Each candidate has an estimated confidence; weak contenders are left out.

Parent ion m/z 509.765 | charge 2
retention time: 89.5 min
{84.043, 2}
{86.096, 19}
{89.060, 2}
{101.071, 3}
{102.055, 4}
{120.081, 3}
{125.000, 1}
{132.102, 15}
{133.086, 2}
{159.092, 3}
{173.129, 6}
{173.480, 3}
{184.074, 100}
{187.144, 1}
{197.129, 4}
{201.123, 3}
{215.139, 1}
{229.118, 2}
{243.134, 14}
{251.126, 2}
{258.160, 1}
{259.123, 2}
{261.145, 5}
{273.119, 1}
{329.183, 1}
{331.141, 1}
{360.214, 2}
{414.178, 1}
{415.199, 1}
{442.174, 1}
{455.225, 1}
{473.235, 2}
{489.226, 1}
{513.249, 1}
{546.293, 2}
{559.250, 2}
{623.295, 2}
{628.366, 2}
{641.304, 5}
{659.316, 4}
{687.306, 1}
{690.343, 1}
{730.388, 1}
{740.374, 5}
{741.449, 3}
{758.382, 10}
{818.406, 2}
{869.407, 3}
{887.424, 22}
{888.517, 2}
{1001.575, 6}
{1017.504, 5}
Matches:
#1 SLQGSWVEL [almost certain, 99%]
Molecular formula: C46H71N11O15
Monoisotopic mass: 1017.5131 Da
Share of listed intensity explained: 47%
Bonds covered: 6 of 8
Protein's organism: Homo sapiens
Neutral mass: 1017.515 Da
Order not shown by the fragments: S1-L2, G4-S5
Fragment matches: 84.043 (imm. E-H2O) | 86.096 (imm. L/I) | 101.071 (imm. Q) | 102.055 (imm. E) | 132.102 (y1) | 159.092 (imm. W) | 173.129 (a2) | 201.123 (b2) | 229.118 (internal VE) | 243.134 (y2-H2O) | 261.145 (y2) | 273.119 (internal QGS) | 329.183 (b3) | 331.141 (internal GSW) | 360.214 (y3) | 415.199 (internal WVE) | 455.225 (b5-H2O) | 473.235 (b5) | 546.293 (y4) | 641.304 (b6-H2O) | 659.316 (b6) | 690.343 (y6) | 730.388 (a7) | 740.374 (b7-H2O) | 758.382 (b7) | 818.406 (y7) | 887.424 (b8)

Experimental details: The sample was obtained from Homo sapiens. Recorded for this sample: run type: fraction series; strain: SK-N-MC expressing HLA-A*02:01; material: cells; health: Ewing sarcoma; treatment: untreated; extract: HLA class I peptides (bb7.2 immunoprecipitation); fraction: 8. The samples were not digested with a protease. Data acquired on Orbitrap Fusion.